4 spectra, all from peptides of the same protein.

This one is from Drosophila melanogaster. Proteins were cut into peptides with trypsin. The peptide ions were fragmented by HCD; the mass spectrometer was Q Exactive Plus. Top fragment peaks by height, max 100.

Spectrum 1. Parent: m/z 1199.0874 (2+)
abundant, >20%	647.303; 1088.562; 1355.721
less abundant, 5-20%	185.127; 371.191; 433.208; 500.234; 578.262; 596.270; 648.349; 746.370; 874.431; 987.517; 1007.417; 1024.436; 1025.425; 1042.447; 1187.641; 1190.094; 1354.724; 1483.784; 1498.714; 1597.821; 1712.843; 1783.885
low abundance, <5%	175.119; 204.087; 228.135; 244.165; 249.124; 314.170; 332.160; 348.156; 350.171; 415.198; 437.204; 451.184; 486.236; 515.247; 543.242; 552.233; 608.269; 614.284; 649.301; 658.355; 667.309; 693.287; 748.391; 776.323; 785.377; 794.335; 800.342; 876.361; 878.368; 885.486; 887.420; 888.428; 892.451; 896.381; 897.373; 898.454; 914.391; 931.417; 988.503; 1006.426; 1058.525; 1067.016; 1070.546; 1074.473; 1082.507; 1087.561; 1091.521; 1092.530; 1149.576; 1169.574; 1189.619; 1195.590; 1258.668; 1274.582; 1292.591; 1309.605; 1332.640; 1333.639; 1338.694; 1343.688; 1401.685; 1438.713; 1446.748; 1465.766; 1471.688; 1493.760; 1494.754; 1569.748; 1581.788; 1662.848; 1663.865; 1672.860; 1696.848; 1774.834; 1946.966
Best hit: TFTTYADNQPAVTIQVFEGER(+10) (99%)
Identified fragments:
- 185.13: y1
- 314.17: y2
- 371.19: y3
- 500.23: y4
- 647.30: y5
- 746.37: y6
- 874.43: y7
- 987.52: y8
- 1088.56: y9
- 1187.64: y10
- 1258.67: y11
- 1355.72: y12
- 1483.78: y13
- 1597.82: y14
- 1712.84: y15
- 1783.89: y16
- 892.45: y16^2
- 1946.97: y17
- 249.12: b2
- 350.17: b3
- 614.28: b5
- 800.34: b7
- 914.39: b8
- 1042.45: b9
- 1309.61: b12
- 1070.55: y9-H2O
- 1338.69: y12-NH3
- 1465.77: y13-H2O
- 332.16: b3-H2O
- 433.21: b4-H2O
- 596.27: b5-H2O
- 667.31: b6-H2O
- 896.38: b8-H2O
- 1024.44: b9-H2O
- 1025.43: b9-NH3
- 1292.59: b12-NH3
- 228.14: internal QV
- 437.20: internal TTYA
- 451.18: internal TYAD

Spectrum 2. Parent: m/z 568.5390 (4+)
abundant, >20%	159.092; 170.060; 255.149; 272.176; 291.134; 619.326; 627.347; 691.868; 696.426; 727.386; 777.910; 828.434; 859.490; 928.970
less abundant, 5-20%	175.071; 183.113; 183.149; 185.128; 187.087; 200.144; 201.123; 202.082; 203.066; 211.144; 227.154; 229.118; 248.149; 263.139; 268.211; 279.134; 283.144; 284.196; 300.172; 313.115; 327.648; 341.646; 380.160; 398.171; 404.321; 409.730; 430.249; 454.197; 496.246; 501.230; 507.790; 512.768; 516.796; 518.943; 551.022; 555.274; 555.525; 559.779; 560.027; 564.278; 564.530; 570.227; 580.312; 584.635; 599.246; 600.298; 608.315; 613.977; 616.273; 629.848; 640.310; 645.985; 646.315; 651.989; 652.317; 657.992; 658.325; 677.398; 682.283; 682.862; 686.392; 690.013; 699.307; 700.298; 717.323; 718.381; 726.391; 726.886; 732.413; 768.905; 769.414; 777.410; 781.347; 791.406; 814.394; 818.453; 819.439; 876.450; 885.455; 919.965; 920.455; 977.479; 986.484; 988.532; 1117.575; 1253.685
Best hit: WLDSNTTAEK(+8)EEYEYK(+8)LK(+8) (99%)
Identified fragments:
- 268.21: y2
- 404.32: y3
- 284.20: y4^2
- 696.43: y5
- 859.49: y6
- 430.25: y6^2
- 988.53: y7
- 1117.58: y8
- 1253.69: y9
- 627.35: y9^2
- 691.87: y10^2
- 727.39: y11^2
- 777.91: y12^2
- 518.94: y12^3
- 828.43: y13^2
- 885.46: y14^2
- 928.97: y15^2
- 986.48: y16^2
- 657.99: y16^3
- 300.17: b2
- 616.27: b5
- 717.32: b6
- 682.86: y10-H2O^2
- 718.38: y11-H2O^2
- 768.91: y12-H2O^2
- 876.45: y14-H2O^2
- 919.97: y15-H2O^2
- 920.46: y15-NH3^2
- 977.48: y16-H2O^2
- 599.25: b5-NH3
- 699.31: b6-H2O
- 700.30: b6-NH3
- 272.18: a2
- 564.28: p-NH3^4
- 175.07: internal DS-CO
- 201.12: internal LD-CO
- 202.08: internal SN
- 203.07: internal DS
- 229.12: internal LD
- 159.09: imm. W
- 564.53: p-NH3^4 iso1
- 658.33: y16^3 iso1

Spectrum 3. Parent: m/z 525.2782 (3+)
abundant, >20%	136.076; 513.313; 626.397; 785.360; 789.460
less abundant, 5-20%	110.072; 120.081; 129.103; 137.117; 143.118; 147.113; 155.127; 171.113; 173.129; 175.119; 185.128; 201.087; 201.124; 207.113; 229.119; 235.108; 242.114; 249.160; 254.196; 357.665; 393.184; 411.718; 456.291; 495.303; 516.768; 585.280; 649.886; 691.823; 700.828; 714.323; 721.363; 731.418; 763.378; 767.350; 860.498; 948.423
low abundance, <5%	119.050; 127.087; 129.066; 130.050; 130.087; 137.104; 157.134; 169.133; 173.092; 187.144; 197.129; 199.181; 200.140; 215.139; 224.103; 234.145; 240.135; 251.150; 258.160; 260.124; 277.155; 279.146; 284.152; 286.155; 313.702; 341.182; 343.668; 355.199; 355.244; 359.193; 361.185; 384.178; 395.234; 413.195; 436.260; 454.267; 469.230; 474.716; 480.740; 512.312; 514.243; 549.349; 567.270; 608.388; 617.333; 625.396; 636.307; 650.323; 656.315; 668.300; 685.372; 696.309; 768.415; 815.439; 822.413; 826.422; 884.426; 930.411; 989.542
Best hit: M(ox)K(+8)ETAEAYLGTTVK(+8) (99%)
Identified fragments:
- 155.13: y1
- 254.20: y2
- 355.24: y3
- 456.29: y4
- 513.31: y5
- 626.40: y6
- 313.70: y6^2
- 789.46: y7
- 395.23: y7^2
- 860.50: y8
- 989.54: y9
- 284.15: b2
- 413.20: b3
- 514.24: b4
- 585.28: b5
- 714.32: b6
- 357.67: b6^2
- 785.36: b7
- 393.18: b7^2
- 948.42: b8
- 474.72: b8^2
- 137.12: y1-H2O
- 495.30: y5-H2O
- 608.39: y6-H2O
- 567.27: b5-H2O
- 650.32: b6-CH4SO
- 696.31: b6-H2O
- 721.36: b7-CH4SO
- 767.35: b7-H2O
- 384.18: b7-H2O^2
- 884.43: b8-CH4SO
- 930.41: b8-H2O
- 143.12: internal LG-CO
- 171.11: internal LG
- 173.09: internal TA
- 173.13: internal TV-CO
- 201.09: internal AE
- 201.12: internal TV
- 207.11: internal AY-CO
- 235.11: internal AY
- 242.11: internal GTT-H2O
- 249.16: internal YL-CO
- 260.12: internal GTT
- 277.16: internal YL
- 359.19: internal GTTV
- 136.08: imm. Y

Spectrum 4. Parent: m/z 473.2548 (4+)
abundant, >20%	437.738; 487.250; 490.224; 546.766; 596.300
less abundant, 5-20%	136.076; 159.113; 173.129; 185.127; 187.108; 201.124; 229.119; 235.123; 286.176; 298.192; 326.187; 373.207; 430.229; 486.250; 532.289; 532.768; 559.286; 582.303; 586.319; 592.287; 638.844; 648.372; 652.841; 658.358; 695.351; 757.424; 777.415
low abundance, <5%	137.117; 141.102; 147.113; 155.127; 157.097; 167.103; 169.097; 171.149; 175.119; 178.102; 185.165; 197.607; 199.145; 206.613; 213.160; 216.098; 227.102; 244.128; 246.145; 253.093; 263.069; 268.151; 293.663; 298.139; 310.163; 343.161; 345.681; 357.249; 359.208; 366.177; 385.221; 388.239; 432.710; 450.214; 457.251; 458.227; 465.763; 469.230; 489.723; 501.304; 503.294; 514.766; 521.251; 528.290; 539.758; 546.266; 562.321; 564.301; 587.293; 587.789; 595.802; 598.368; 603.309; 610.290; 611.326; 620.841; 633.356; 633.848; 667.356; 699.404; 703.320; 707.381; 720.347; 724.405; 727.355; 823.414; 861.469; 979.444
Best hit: M(ox)DK(+8)SQIHDIVLVGGSTR(+10) (99%)
Identified fragments:
- 185.13: y1
- 286.18: y2
- 373.21: y3
- 187.11: y3^2
- 430.23: y4
- 487.25: y5
- 244.13: y5^2
- 586.32: y6
- 293.66: y6^2
- 699.40: y7
- 263.07: b2
- 727.36: b6
- 432.71: b7^2
- 979.44: b8
- 490.22: b8^2
- 546.77: b9^2
- 596.30: b10^2
- 652.84: b11^2
- 178.10: y3-H2O^2
- 206.61: y4-H2O^2
- 235.12: y5-H2O^2
- 587.29: b10-H2O^2
- 587.79: b10-NH3^2
- 457.25: p-CH4SO^4
- 157.10: internal VG
- 185.17: internal IV-CO
- 201.12: internal DI-CO
- 213.16: internal IV
- 216.10: internal SQ
- 229.12: internal DI
- 253.09: internal HD
- 366.18: internal IHD

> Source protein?
Heat shock protein 68 (Hsp68, O97125).

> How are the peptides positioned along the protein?
MKETAEAYLGTTVK (124-137), MDKSQIHDIVLVGGSTR (324-340), TFTTYADNQPAVTIQVFEGER (425-445), WLDSNTTAEKEEYEYKLK (576-593).

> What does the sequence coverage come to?
The peptides cover 70 of the 635 residues, i.e. 11%.